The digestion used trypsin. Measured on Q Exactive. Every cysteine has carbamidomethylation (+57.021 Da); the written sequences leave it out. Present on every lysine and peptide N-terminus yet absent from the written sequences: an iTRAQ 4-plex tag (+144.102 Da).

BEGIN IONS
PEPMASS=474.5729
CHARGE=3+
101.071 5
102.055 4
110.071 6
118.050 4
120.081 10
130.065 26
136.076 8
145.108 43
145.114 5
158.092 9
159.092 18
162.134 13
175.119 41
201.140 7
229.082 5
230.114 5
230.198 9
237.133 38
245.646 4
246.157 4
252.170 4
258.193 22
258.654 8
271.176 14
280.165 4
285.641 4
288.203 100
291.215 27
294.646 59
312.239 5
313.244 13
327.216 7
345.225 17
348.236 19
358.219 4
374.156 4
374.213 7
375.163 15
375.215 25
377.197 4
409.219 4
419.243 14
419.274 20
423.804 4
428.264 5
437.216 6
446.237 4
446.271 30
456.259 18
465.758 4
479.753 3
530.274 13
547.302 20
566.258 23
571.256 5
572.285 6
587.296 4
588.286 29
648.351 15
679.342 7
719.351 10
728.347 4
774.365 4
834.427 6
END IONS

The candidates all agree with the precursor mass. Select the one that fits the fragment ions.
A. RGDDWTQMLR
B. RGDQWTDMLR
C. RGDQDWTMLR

Answer: A

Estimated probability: 99%
Marked peaks: 288.203 = y2+, 294.646 = b4++, 145.108 = whole tag, 175.119 = y1+, 237.133 = b3++, 588.286 = b4+, 547.302 = y4+, 159.092 = imm W, 648.351 = y5+, 271.176 = y2-NH3+, 419.243 = y3+, 530.274 = y4-NH3+, 158.092 = y1-NH3+, 834.427 = y6+, 571.256 = b4-NH3+, 230.114 = int. TQ, 101.071 = imm Q, 774.365 = b5+, 285.641 = b4-H2O++